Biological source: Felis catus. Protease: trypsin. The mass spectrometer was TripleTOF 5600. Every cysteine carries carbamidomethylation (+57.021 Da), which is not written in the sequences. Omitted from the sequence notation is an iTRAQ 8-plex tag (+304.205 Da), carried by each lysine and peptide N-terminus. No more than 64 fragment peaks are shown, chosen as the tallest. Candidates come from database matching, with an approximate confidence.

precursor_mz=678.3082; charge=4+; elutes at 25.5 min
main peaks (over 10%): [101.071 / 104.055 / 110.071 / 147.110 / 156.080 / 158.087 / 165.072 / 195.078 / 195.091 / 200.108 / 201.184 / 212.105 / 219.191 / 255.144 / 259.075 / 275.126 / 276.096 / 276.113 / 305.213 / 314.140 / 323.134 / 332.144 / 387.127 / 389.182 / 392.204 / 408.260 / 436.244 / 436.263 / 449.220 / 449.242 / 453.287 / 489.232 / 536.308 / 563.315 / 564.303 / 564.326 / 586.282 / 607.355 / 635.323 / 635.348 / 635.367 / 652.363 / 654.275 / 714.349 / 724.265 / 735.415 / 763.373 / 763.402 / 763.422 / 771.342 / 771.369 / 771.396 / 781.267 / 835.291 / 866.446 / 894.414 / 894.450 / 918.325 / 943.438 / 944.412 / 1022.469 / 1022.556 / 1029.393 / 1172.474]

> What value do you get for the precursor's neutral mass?
The expression (m/z − 1.00728) × 4 evaluates to 2709.204 Da.

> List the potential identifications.
MQAQMQM(+15.99)QLQGGDGDGGAHGHHV (confidence 90%); alternatively MQAQM(+15.99)QMQLQGGDGDGGAHGHHV (confidence 5%)
Positional isomers that this scan does not fully resolve.

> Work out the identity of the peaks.
  101.071 imm Q
  104.055 imm M
  110.071 imm H
  255.144 y2
  305.213 tag ion
  332.144 int(HGH)
  389.182 int(M(+15.99)QL)
  392.204 y3
  408.260 a1
  449.220 y4
  536.308 a2
  564.303 b2
  586.282 y5
  607.355 a3
  635.348 b3
  714.349 y7
  735.415 a4
  763.402 b4
  771.342 y16^2
  771.369 y8
  866.446 a5
  894.450 b5
  1172.474 y13

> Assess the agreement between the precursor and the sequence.
The expected m/z is 678.3101, making the error -2.8 ppm.